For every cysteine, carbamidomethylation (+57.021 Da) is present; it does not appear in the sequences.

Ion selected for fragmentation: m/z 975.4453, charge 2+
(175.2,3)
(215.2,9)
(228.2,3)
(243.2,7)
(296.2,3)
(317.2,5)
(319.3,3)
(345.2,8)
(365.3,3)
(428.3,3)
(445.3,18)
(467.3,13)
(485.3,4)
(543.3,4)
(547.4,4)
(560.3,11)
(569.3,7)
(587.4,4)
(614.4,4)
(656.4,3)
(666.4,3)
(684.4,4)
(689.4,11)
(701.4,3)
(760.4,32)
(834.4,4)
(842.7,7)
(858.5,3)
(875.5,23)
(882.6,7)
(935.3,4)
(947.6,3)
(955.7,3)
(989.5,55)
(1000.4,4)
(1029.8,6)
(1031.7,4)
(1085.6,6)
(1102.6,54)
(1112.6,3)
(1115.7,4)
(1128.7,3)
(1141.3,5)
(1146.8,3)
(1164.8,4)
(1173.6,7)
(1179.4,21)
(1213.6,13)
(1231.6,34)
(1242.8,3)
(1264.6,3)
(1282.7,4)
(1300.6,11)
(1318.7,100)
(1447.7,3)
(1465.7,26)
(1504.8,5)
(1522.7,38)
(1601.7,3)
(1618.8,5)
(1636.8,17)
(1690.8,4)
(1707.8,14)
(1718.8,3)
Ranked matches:
- EIANGFSELNDAEDQAAR | almost certain, 99%
Formula: C80H124N24O33
Calculated monoisotopic mass: 1948.8763 Da
Share of listed intensity explained: 79%
Backbone bonds with an ion: 15 of 17
Neutral mass: 1948.876 Da
Residues whose order the peaks leave open: E1-I2
Explained peaks: 175.2 is y1; 215.2 is a2; 228.2 is y2-H2O; 243.2 is b2; 296.2 is b3-H2O; 317.2 is y3; 445.3 is y4; 467.3 is b5-H2O; 485.3 is b5; 543.3 is y5-NH3; 560.3 is y5; 614.4 is b6-H2O; 689.4 is y6; 701.4 is b7-H2O; 760.4 is y7; 858.5 is y8-NH3; 875.5 is y8; 989.5 is y9; 1085.6 is y10-NH3; 1102.6 is y10; 1173.6 is b11-NH3; 1213.6 is y11-H2O; 1231.6 is y11; 1300.6 is y12-H2O; 1318.7 is y12; 1447.7 is y13-H2O; 1465.7 is y13; 1504.8 is y14-H2O; 1522.7 is y14; 1618.8 is y15-H2O; 1636.8 is y15; 1690.8 is y16-NH3; 1707.8 is y16

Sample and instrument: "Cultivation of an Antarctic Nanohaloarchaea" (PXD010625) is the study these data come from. Conditions of this sample: run type: fraction series; organism: Candidatus Nanohaloarchaeum antarcticus with Halorubrum lacusprofundi (enrichment co-culture); material: cells (whole cell protein extract); extract: SDS-PAGE gel slice, in-gel trypsin digest; fraction: gel slice 52-95 kDa. The peptides result from digestion with trypsin. Instrument for these spectra: Orbitrap Fusion Lumos. Fragment masses are of low resolution, good to about 0.5 m/z.